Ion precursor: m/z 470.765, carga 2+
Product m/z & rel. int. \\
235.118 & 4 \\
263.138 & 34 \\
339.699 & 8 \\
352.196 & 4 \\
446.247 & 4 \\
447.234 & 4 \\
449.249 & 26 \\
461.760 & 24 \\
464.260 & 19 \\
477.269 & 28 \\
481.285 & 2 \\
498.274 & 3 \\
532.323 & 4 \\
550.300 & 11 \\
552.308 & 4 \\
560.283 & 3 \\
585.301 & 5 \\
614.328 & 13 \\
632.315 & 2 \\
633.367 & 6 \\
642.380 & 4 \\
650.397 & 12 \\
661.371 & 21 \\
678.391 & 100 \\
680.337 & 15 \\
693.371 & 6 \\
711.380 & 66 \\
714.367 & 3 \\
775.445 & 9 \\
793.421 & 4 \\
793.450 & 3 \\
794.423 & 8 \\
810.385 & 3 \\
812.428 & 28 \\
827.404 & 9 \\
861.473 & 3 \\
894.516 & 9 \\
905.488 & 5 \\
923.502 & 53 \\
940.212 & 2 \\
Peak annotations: [(263.138, "y2+"), (477.269, "y3+"), (614.328, "y4+"), (711.380, "y5+"), (812.428, "y6+"), (464.260, "b4+"), (678.391, "b5+"), (339.699, "b5++"), (775.445, "b6+"), (794.423, "y6-H2O+"), (446.247, "b4-H2O+"), (447.234, "b4-NH3+"), (661.371, "b5-NH3+"), (650.397, "a5+"), (461.760, "parent-H2O++"), (235.118, "int(PH)"), (352.196, "int(HK[+86.0368])"), (449.249, "int(PHK[+86.0368])"), (550.300, "int(TPHK[+86.0368])")]
Top candidate: KTPHK[+86.0368]PF
Posterior probability: 0.90
Chemical formula: C45H69N11O11
Calculated monoisotopic mass: 939.5178 Da
Bonds covered: 6 of 6
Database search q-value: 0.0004
Source protein: Long-chain fatty acid transport protein 2 (Slc27a2, O35488)
Position in protein: 65-71
Taxon: Mus musculus
Peptide ends: one end was not made by the enzyme
Order taken from the database: none

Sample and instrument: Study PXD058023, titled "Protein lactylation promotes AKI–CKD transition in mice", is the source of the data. The sample was prepared from Mus musculus. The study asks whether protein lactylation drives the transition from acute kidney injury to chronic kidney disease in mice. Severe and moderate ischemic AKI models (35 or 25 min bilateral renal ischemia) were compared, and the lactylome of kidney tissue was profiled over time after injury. The sample: material: kidney. Cleaved with trypsin. Instrument: timsTOF Pro. The peak lists were processed by MaxQuant, which moves fragments of known charge to their 1+ m/z.